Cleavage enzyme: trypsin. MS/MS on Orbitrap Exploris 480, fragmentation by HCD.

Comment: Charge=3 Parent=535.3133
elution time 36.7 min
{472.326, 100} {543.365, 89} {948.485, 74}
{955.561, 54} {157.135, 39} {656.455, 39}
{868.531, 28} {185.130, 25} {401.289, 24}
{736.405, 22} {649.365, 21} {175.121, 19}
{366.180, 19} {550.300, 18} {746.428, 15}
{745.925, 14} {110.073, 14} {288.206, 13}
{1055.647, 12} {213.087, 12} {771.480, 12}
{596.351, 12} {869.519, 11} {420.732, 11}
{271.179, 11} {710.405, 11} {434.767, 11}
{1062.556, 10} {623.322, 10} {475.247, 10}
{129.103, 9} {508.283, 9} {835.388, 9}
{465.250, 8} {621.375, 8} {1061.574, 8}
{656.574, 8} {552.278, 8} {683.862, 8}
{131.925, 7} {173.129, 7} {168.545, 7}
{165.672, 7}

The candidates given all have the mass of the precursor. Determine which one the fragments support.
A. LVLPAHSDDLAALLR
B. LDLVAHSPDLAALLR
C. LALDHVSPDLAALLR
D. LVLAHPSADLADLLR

LALDHVSPDLAALLR, choice C.

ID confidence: 99%
Peak assignments:
110.073 → imm. H
157.135 → a2
175.121 → y1
185.130 → b2
213.087 → int. PD
271.179 → y2-NH3
288.206 → y2
366.180 → int. LDH
401.289 → y3
434.767 → y8^2
465.250 → int. LDHV
472.326 → y4
543.365 → y5
550.300 → b5
596.351 → y11^2
621.375 → a6
649.365 → b6
656.455 → y6
710.405 → y13^2
736.405 → b7
745.925 → y14^2
746.428 → y14^2 13C
771.480 → y7
868.531 → y8
948.485 → b9
955.561 → y9
1061.574 → b10